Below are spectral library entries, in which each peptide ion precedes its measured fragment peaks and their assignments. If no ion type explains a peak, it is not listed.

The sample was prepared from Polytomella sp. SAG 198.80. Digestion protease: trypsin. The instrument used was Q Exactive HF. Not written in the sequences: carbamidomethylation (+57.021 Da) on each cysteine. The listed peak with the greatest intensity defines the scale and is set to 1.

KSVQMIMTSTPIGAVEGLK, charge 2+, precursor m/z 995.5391
1547.792=0.375 y15
1416.766=0.499 y14
1303.689=1.000 y13
1172.653=0.532 y12
1107.547=0.241 b10
1089.528=0.151 b10-H2O
1071.604=0.363 y11
988.500=0.051 b9-H2O
984.565=0.231 y10
919.475=0.050 b8
883.526=0.600 y9
818.419=0.107 b7
687.385=0.143 b6
673.388=0.196 y7
659.387=0.048 a6
574.304=0.072 b5
567.312=0.057 internal PIGAVE
545.332=0.082 y5
446.264=0.080 y4
317.218=0.048 y3
Confidence in the match: 99%

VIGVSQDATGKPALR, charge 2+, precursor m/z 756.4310
1299.701=0.582 y13
1143.611=1.000 y11
1126.584=0.091 y11-NH3
1056.577=0.188 b11
928.523=0.333 y9
813.493=0.263 y8
742.457=0.144 y7
706.895=0.055 y14(2+)
650.358=0.102 y13(2+)
641.410=0.101 y6
584.385=0.014 y5
572.308=0.086 y11(2+)
563.302=0.011 y11-H2O(2+)
456.293=0.131 y4
331.124=0.017 internal SQD
270.181=0.082 b3
213.160=0.026 b2
185.165=0.037 a2
175.119=0.021 y1
171.113=0.012 internal IG
Confidence in the match: 99%

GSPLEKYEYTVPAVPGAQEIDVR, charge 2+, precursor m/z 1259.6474
1906.951=0.202 y17
1743.889=0.176 y16
1614.850=0.203 y15
1451.780=0.228 y14
1350.739=0.132 y13
1267.625=0.063 b11
1251.668=1.000 y12
1234.639=0.020 y12-NH3
1168.550=0.021 b10
1154.614=0.026 y11
1083.570=0.028 y10
1067.500=0.031 b9
984.510=0.298 y9
967.480=0.021 y9-NH3
904.437=0.041 b8
886.429=0.015 b8-H2O
775.400=0.051 b7
760.389=0.016 internal PLEKYE
757.387=0.025 b7-H2O
631.340=0.012 y5
612.335=0.013 b6
484.239=0.020 b5
468.282=0.018 internal PLEK
340.187=0.019 internal PLE
274.187=0.038 y2
Confidence in the match: 99%

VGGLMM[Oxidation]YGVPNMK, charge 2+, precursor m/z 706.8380
1022.484=0.238 y9-CH4SO
955.446=0.136 y8
891.443=0.205 y8-CH4SO
808.397=0.383 y7
645.338=0.216 y6
489.251=1.000 y4
228.134=0.054 internal GGL
214.118=0.060 b3
147.112=0.058 y1
136.075=0.082 Imm-Y
129.102=0.081 a2
Confidence in the match: 95%

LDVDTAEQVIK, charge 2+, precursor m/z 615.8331
1117.568=0.466 y10
1002.541=0.481 y9
903.478=1.000 y8
885.469=0.122 y8-H2O
788.449=0.569 y7
687.408=0.204 y6
598.356=0.067 y5-H2O
487.324=0.066 y4
430.193=0.097 internal TAEQ
329.146=0.080 internal AEQ
260.196=0.089 y2
229.118=0.196 b2
201.124=0.098 a2
147.113=0.068 y1
129.102=0.085 y1-H2O
Confidence in the match: 99%